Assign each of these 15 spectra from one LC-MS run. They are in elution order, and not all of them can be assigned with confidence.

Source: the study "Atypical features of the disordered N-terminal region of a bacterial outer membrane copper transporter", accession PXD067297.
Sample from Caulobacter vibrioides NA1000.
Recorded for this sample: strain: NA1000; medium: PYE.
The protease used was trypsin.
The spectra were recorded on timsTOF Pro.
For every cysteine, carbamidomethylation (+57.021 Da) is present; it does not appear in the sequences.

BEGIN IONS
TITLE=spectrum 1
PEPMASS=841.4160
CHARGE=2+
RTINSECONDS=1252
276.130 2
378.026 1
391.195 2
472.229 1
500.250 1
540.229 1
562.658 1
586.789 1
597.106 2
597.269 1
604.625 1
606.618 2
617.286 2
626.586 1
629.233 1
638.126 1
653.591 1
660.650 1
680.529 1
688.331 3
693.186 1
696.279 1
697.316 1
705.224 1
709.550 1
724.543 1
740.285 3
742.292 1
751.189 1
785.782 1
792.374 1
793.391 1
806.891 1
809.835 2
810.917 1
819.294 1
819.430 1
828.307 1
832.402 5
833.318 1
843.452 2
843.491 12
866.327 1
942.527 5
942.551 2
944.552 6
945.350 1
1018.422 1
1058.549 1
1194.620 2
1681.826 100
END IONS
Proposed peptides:
#1 SGASGQHDPSTAGLIQR, tentative
Assignments: precursor+ (1681.826); y9+ (942.527); precursor-H2O++ (832.402); b8+ (740.285); y11+ (1194.620); b12-NH3++ (540.229)

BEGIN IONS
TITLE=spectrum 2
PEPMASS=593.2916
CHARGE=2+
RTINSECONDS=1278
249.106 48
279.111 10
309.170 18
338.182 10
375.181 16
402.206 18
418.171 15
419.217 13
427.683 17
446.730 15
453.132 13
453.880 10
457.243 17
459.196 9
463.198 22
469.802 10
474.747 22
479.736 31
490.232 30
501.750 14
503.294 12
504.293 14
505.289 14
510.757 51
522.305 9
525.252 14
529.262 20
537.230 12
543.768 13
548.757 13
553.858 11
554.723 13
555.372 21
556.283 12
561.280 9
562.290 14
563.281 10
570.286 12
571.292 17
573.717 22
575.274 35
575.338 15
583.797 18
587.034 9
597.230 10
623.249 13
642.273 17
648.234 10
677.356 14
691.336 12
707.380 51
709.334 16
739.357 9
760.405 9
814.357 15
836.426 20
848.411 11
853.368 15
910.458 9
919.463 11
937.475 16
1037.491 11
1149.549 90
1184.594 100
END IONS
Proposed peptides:
#1 GLHTLANETTE, fair
Assignments: b10-H2O++ (510.757); b7+ (707.380); y2+ (249.106); b8+ (836.426); b9+ (937.475); b6-H2O+ (575.338); b5-H2O+ (504.293); b9-H2O+ (919.463); b5+ (522.305)

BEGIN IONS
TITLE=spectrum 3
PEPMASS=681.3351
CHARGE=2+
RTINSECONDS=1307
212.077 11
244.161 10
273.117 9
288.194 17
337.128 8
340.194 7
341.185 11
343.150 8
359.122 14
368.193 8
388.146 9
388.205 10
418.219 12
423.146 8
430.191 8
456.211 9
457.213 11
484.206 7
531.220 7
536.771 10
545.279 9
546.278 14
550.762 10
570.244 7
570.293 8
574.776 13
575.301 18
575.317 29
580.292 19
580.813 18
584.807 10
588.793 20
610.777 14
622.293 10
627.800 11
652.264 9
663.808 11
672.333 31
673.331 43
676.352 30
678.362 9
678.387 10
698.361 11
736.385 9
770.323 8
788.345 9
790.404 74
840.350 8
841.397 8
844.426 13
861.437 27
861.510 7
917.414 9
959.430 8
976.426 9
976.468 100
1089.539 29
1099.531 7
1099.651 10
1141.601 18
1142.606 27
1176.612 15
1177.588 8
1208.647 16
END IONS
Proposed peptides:
#1 ANSLDANTSEAIR, firm
Precursor mass error: -1.9 ppm | Bond coverage: 7 of 12 | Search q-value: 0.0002 | Termini: one end was not made by the enzyme
Assignments: y9+ (976.468); y7+ (790.404); precursor-H2O++ (672.333); y6+ (676.352); y5+ (575.317); y10+ (1089.539); y8+ (861.437); y11++ (588.793); y11-NH3++ (580.292); y8-NH3+ (844.426); y10-NH3++ (536.771); b3+ (273.117); y10++ (545.279); int(NSLD) (430.191); y9-NH3+ (959.430); b4-H2O+ (368.193); b8-NH3+ (770.323); b5-NH3+ (484.206)

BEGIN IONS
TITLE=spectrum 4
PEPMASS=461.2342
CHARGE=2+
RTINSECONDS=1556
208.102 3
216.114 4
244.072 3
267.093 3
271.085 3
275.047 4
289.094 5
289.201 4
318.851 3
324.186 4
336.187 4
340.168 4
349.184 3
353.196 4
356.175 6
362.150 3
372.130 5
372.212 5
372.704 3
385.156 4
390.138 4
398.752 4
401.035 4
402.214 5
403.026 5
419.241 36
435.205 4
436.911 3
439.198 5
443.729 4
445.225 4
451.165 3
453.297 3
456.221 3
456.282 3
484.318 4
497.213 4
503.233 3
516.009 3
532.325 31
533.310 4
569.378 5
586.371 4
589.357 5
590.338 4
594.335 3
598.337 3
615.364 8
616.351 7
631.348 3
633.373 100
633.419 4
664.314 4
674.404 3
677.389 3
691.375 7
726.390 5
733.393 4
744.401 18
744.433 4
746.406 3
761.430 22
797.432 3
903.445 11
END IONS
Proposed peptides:
#1 CQTLMLR, good
Precursor mass error: -3.6 ppm | Bond coverage: 4 of 6 | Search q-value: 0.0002 | Termini: one end was not made by the enzyme
Assignments: y5+ (633.373); y3+ (419.241); y4+ (532.325); y6+ (761.430); y6-NH3+ (744.401); y5-H2O+ (615.364); y5-NH3+ (616.351); y3-NH3+ (402.214); b3-H2O+ (372.130); y6-H2O++ (372.212); b2+ (289.094); b3+ (390.138); a3+ (362.150); y6-NH3++ (372.704); b2-H2O+ (271.085)

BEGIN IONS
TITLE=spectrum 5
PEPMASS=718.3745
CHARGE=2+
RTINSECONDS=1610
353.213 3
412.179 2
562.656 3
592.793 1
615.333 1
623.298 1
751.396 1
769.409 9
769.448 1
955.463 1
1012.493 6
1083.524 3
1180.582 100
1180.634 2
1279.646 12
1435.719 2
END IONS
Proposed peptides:
#1 GVVPAGGEPGPLEEK, firm
Precursor mass error: -0.7 ppm | Bond coverage: 7 of 14 | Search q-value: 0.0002 | Termini: one end was not made by the enzyme
Assignments: y12+ (1180.582); y13+ (1279.646); y7+ (769.409); y10+ (1012.493); b4+ (353.213); y11+ (1083.524); int(PAGGE) (412.179); int(PGPLEE) (623.298); y9+ (955.463); y5+ (615.333); y7-H2O+ (751.396)

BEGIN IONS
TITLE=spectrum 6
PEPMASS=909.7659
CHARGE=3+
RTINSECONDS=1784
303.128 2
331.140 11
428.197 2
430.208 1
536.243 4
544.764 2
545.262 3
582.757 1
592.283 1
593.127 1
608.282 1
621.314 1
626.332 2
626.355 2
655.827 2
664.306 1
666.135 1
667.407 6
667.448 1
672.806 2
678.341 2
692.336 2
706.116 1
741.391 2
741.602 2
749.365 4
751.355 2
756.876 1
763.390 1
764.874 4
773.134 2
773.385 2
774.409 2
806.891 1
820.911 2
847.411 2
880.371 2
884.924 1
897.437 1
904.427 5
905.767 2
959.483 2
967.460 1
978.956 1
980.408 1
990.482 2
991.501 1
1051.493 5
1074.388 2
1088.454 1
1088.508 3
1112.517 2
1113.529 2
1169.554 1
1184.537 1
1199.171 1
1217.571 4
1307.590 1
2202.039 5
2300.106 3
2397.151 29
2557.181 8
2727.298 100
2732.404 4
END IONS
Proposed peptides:
#1 IGCPVVFDATHSVQQPGGQGTSSGGQR, firm
Precursor mass error: -2.6 ppm | Bond coverage: 13 of 26 | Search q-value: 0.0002 | Termini: one end was not made by the enzyme
Assignments: precursor+ (2727.298); y24+ (2397.151); b3+ (331.140); y25+ (2557.181); y21++ (1051.493); y12-NH3++ (536.243); y8+ (749.365); y23+ (2300.106); y12+ (1088.508); y12++ 13C (545.262); b6+ (626.332); y12++ (544.764); y14++ (672.806); b9+ (959.483); b22++ (1112.517); y7+ (692.336); b4+ (428.197); y14-NH3++ (664.306); y9-H2O++ (430.208); b17++ (897.437); b24++ (1184.537); y18++ (884.924); y26++ (1307.590)

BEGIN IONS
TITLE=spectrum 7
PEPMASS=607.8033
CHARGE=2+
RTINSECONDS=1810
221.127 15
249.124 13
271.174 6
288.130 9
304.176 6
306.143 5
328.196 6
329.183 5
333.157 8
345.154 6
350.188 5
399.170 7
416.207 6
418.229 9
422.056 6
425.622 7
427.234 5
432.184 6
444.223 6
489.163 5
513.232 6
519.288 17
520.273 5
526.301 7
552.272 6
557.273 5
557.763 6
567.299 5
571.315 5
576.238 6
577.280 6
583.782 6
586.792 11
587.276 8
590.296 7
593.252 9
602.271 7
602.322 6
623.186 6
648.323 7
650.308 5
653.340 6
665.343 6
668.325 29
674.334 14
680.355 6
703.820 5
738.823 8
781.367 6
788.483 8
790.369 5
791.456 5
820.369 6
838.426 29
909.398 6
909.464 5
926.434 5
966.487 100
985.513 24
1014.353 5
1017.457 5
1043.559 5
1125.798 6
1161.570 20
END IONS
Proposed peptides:
#1 TFGAGLSYVGDK, firm
Precursor mass error: -4.8 ppm | Bond coverage: 6 of 11 | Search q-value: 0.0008 | Termini: one end was not made by the enzyme
Assignments: y10+ (966.487); y8+ (838.426); y6+ (668.325); a2+ (221.127); b2+ (249.124); y4+ (418.229); b3-H2O+ (288.130); int(FGAG) (333.157); y6-H2O+ (650.308); y11++ (557.273); int(AGLS) (329.183); y9+ (909.464); b3+ (306.143)

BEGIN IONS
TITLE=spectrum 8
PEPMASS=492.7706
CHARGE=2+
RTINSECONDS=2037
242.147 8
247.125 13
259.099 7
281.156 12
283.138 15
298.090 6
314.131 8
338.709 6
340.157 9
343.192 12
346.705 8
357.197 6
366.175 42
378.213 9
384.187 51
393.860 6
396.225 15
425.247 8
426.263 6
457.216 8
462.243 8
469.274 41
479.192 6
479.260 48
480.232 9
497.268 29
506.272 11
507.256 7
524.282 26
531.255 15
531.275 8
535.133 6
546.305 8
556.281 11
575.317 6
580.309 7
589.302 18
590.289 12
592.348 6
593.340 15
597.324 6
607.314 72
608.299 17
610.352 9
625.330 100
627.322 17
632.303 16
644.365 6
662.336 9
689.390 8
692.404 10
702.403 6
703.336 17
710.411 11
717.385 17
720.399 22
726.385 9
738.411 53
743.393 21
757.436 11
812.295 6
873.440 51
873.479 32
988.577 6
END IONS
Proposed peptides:
#1 QIPGQTILD, firm
Precursor mass error: -2.1 ppm | Bond coverage: 5 of 8 | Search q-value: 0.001 | Termini: one end was not made by the enzyme
Assignments: b6+ (625.330); b6-H2O+ (607.314); b7+ (738.411); int(PGQT) (384.187); int(PGQTI) (497.268); b5+ (524.282); b7-H2O+ (720.399); y7+ (743.393); b6-NH3+ (608.299); int(PGQ) (283.138); b4+ (396.225); y2+ (247.125); b5-H2O+ (506.272); b4-H2O+ (378.213); int(PGQTIL) (610.352); b2+ (242.147); b5-NH3+ (507.256)

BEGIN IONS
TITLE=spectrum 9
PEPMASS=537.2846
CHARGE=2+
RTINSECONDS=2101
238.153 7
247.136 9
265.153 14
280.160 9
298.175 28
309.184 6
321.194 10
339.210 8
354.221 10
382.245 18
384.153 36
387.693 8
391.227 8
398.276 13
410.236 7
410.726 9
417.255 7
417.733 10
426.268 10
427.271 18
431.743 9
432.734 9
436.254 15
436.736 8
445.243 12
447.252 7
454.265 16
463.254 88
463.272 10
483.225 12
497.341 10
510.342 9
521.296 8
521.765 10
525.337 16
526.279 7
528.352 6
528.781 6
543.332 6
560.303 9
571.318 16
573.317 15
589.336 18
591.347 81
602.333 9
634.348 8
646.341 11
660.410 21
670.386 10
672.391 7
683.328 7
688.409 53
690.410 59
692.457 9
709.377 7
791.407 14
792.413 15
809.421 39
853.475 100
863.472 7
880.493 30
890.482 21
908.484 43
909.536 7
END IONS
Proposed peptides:
#1 GYYVKPTVF, firm
Precursor mass error: -4.4 ppm | Bond coverage: 6 of 8 | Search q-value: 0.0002 | Termini: one end was not made by the enzyme
Assignments: y7+ (853.475); y4+ (463.254); y5+ (591.347); y6+ (690.410); b8+ (908.484); b7+ (809.421); b3+ (384.153); a8+ (880.493); int(PTV) (298.175); b8-H2O+ (890.482); y2+ (265.153); b7-H2O+ (791.407); y4-H2O+ (445.243); b4+ (483.225); int(VKPT) (426.268); precursor-NH3++ (528.781)

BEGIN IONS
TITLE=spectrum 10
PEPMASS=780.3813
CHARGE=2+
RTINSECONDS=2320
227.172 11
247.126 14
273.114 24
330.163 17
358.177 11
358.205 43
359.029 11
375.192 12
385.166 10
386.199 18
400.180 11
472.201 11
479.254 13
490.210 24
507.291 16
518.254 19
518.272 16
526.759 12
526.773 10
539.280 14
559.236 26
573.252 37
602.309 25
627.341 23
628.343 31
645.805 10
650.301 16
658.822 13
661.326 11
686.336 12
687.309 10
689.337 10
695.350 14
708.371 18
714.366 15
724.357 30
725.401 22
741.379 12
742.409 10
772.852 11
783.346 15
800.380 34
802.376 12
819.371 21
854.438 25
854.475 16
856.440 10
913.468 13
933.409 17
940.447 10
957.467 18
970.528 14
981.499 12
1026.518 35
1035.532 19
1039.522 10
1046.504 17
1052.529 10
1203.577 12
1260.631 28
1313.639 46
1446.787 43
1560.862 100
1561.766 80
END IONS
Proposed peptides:
#1 ASNIQLNDTIDQLD, firm
Precursor mass error: +0.4 ppm | Bond coverage: 9 of 13 | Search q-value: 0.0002 | Termini: one end was not made by the enzyme
Assignments: b12+ (1313.639); a4+ (358.205); b7-NH3+ (724.357); b3+ (273.114); y4+ (490.210); b6+ (627.341); y7+ (819.371); b4+ (386.199); b9+ (957.467); int(DTI) (330.163); y8+ (933.409); y9+ (1046.504); y2+ (247.126); y3+ (375.192); y6-H2O+ (686.336); b7+ (741.379); y4-H2O+ (472.201); b9-NH3+ (940.447); b10-H2O+ (1052.529); y6-NH3+ (687.309)

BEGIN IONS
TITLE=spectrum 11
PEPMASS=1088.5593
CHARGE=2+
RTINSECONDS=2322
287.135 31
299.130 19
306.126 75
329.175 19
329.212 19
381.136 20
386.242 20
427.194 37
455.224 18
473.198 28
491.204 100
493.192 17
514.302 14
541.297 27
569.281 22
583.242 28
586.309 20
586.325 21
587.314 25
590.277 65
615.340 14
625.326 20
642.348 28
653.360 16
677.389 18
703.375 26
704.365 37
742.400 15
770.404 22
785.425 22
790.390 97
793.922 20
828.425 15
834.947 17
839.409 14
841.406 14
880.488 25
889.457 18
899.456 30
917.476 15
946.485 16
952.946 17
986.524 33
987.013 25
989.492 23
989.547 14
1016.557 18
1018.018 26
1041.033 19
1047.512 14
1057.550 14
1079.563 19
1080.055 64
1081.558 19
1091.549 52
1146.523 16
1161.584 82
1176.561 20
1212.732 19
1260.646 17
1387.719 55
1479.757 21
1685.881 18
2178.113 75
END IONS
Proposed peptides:
#1 ALISSSTQQVSQGVSLVGQTGE, good
Precursor mass error: +1.0 ppm | Bond coverage: 9 of 21 | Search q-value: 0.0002 | Termini: one end was not made by the enzyme
Assignments: y5+ (491.204); y8+ (790.390); y12+ (1161.584); y3+ (306.126); y6+ (590.277); precursor-NH3++ (1080.055); int(GQT) (287.135); b9-NH3+ (899.456); b7-H2O+ (642.348); y5-H2O+ (473.198); b6-H2O+ (541.297); y7+ (703.375); b8-H2O+ (770.404); precursor-H2O++ (1079.563); y9+ (889.457); b17+ (1685.881); y13+ (1260.646); y10+ (946.485)

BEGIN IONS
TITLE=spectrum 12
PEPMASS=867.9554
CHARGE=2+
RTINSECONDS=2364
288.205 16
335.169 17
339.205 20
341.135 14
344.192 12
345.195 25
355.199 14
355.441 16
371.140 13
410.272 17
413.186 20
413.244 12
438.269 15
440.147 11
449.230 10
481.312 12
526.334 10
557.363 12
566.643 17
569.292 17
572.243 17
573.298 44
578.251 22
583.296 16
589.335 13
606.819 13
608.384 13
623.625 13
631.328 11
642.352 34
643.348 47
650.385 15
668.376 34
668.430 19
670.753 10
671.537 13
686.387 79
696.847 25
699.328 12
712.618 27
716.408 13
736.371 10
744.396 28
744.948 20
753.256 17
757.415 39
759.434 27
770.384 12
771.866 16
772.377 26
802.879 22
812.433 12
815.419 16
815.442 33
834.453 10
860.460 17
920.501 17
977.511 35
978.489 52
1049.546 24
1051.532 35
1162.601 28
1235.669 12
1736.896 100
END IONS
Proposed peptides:
#1 FTGPVAIAYGPDAVSAAK, fair
Assignments: b7+ (686.387); y10+ (978.489); y7-H2O+ (643.348); b6+ (573.298); b8+ (757.415); b10+ (977.511); b7-H2O+ (668.376); y12+ (1162.601); y11+ (1049.546); b9+ (920.501); y9+ (815.419); int(TGPV) (355.199)

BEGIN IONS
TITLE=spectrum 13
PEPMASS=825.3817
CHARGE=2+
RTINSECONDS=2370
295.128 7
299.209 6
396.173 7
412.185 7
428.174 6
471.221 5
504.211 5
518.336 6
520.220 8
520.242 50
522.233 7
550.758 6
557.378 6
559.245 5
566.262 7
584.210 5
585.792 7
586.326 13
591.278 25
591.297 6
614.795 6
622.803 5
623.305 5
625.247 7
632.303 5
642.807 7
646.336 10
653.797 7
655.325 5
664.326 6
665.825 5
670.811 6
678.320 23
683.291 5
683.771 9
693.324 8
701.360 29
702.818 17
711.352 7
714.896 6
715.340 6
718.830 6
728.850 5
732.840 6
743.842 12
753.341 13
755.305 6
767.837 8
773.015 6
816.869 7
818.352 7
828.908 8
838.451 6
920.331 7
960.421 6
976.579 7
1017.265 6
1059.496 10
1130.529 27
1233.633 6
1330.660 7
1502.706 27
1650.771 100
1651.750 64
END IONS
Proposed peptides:
#1 VPNKFDGWDAPQFE, good
Precursor mass error: -2.0 ppm | Bond coverage: 6 of 13 | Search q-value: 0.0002 | Termini: one end was not made by the enzyme
Assignments: y4+ (520.242); b6+ (701.360); b13+ (1502.706); b10+ (1130.529); y5+ (591.278); b12++ (678.320); b5+ (586.326); b9+ (1059.496); y2+ (295.128); precursor-NH3++ (816.869); int(DAPQ) (412.185)

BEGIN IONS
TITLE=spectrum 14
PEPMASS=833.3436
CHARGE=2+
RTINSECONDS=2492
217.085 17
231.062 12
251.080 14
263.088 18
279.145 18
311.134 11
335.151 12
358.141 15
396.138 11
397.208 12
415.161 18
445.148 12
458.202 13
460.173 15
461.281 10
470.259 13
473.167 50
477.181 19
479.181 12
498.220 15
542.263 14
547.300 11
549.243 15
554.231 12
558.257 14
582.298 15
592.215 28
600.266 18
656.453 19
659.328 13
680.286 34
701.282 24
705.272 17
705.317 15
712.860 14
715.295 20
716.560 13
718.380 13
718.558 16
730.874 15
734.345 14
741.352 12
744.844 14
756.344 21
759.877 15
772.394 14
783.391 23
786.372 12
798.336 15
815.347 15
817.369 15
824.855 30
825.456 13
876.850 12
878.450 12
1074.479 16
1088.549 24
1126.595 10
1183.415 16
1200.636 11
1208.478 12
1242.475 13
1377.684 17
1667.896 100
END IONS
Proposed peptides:
#1 LEPMEDVM[+15.9949]IDVDDE, fair
Assignments: y5+ (592.215); b6+ (715.295); y4+ (477.181); b5+ (600.266); y2+ (263.088); b9+ (1074.479)

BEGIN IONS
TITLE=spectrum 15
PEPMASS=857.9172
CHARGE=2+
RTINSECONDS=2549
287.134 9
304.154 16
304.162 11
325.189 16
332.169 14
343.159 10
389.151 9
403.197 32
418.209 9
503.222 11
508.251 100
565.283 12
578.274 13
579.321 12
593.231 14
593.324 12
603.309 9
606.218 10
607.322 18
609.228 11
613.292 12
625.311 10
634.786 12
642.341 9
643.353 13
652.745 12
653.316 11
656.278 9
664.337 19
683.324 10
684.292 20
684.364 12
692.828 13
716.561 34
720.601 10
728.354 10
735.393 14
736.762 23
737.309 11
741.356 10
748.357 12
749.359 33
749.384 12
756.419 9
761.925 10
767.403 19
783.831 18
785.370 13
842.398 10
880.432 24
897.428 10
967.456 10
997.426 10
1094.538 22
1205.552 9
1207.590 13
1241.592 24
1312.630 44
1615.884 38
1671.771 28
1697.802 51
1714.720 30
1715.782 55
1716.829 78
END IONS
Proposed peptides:
#1 MSLAAFQSNTGVGFRE, firm
Precursor mass error: +3.1 ppm | Bond coverage: 9 of 15 | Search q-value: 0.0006 | Termini: one end was not made by the enzyme
Assignments: y4+ (508.251); y12+ (1312.630); b7+ (749.359); b4+ (403.197); y11+ (1241.592); y10+ (1094.538); y6+ (664.337); y5+ (607.322); b3+ (332.169); b12+ (1207.590); y7-NH3+ (748.357); y2+ (304.162); y13-H2O++ (683.324); int(AAFQ) (418.209); y2-NH3+ (287.134)